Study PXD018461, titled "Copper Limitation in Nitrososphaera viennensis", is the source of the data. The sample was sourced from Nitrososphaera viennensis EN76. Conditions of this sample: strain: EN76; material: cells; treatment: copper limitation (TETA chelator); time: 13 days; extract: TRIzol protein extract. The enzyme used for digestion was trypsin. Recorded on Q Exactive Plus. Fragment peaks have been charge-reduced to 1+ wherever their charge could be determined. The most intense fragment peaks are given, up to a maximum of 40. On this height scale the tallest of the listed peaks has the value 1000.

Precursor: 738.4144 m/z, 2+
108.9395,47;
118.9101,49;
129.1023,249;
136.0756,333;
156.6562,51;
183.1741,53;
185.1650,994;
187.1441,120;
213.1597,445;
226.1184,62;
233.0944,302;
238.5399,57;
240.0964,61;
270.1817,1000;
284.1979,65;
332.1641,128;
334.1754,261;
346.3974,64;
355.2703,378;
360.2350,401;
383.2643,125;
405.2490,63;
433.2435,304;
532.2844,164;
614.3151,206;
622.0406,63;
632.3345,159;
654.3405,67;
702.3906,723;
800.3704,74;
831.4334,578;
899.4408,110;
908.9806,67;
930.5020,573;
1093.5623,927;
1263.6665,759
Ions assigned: 360.2350: y3 | 532.2844: y5 | 702.3906: y7 | 831.4334: y8 | 930.5020: y9 | 1093.5623: y10 | 1263.6665: y12 | 632.3345: y12++ | 213.1597: b2 | 270.1817: b3 | 383.2643: b4 | 129.1023: y1-H2O | 185.1650: a2 | 355.2703: a4 | 284.1979: IGL internal | 334.1754: GLY internal | 433.2435: GLYV internal | 136.0756: immonium Y
First choice: VIGLYVEGLGDGRK (99%)
Elemental formula: C66H110N18O20
Theoretical neutral mass: 1474.8144 Da
Precursor error: -0.1 ppm
Bond coverage: 8 of 13
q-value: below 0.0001
Protein match: CoA-binding protein (NVIE_003120, A0A060HMT2)
Residues: 458-471